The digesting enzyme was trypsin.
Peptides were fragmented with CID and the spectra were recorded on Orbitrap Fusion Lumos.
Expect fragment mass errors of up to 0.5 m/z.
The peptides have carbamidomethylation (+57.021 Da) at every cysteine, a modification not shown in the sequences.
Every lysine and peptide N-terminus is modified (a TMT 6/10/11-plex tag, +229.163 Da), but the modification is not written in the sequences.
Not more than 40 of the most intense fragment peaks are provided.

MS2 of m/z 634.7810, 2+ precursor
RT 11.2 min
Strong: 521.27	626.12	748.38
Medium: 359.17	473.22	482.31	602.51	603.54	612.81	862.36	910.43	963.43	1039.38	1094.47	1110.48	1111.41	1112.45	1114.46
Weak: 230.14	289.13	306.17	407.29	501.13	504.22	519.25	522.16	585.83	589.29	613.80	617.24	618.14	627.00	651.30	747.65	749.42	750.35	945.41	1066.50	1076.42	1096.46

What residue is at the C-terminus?
That is arginine (R).

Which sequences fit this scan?
ECNDNTMR 0.99

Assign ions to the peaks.
b4 748.38 | y4 521.27 | precursor-H2O^2 626.12 | b7 1094.47 | b6 963.43 | y7 910.43 | b5 862.36 | b1 359.17 | y4-NH3 504.22 | b6-H2O 945.41 | y6 750.35 | b4 iso1 749.42 | y4 iso1 522.16 | y2-NH3 289.13 | b2-H2O 501.13 | b7-H2O 1076.42 | a7 1066.50 | b2 519.25 | y2 306.17 | y3 407.29

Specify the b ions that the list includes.
b1, b2, b4, b5, b6 and b7.

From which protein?
Anoctamin-10 (ANO10, Q9NW15), residues 91 to 98.

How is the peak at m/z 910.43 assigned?
m/z 910.43 is due to y7, that is, the last 7 residues (CNDNTMR), charge 1+.